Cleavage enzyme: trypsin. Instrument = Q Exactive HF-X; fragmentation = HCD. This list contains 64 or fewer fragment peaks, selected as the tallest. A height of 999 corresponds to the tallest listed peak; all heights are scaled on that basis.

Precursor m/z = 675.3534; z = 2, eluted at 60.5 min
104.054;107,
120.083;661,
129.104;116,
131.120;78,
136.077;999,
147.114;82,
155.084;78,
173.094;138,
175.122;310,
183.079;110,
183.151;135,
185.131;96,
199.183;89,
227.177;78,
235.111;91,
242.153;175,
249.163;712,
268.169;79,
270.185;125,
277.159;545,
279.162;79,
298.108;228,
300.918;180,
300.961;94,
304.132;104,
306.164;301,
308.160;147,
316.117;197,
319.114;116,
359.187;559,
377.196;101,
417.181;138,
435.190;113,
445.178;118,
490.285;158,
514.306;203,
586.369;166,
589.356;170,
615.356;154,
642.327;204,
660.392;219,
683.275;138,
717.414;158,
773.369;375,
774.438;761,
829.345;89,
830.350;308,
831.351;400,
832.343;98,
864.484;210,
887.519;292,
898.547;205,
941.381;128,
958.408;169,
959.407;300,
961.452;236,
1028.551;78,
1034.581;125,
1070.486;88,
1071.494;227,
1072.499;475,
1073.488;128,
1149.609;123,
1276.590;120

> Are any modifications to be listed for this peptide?
Yes. Reportable: oxidation on W10.

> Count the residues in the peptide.
Residue count: 11.

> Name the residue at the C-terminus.
That is arginine (R).

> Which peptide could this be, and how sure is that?
EADFINAVIW(+15.99)R
Est. probability: 90%
Close rivals: none found

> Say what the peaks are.
Imm-F (120.083) | a2 (173.094) | y1 (175.122) | b2-18 (183.079) | b3-18 (298.108) | b3 (316.117) | y2-18 (359.187) | y2 (377.196) | b4-18 (445.178) | y3 (490.285) | y4 (589.356) | y5 (660.392) | y6 (774.438) | y7 (887.519) | y8 (1034.581) | y9 (1149.609)

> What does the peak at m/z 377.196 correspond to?
m/z 377.196: y2, the last 2 residues (WR), charge 1+.

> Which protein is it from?
Single-stranded DNA-binding protein (ssb, A0AB35G1B4, Leuconostoc gelidum), residues 45 to 55; it is shared, with other genes numbering 2.

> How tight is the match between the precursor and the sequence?
m/z calculated: 675.3461. Resulting error: +10.9 ppm.